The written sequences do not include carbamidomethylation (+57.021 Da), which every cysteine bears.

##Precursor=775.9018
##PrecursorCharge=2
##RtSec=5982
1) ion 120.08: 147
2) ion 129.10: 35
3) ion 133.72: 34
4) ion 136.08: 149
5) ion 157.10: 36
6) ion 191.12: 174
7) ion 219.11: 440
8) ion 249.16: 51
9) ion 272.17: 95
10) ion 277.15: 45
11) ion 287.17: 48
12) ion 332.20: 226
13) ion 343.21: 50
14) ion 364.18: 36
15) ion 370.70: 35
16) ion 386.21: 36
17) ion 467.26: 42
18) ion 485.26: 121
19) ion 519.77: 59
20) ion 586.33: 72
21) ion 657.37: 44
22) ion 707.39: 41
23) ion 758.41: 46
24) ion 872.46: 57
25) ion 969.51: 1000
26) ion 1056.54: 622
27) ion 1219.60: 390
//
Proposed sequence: no reliable match

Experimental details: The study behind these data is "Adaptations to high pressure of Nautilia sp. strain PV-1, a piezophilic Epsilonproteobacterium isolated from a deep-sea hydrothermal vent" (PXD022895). The specimen is from Nautilia sp. PV-1. Sample details: strain: PV-1; material: cells; genome: NZ_CP026530. The digest was prepared with trypsin. MS used: Q Exactive HF.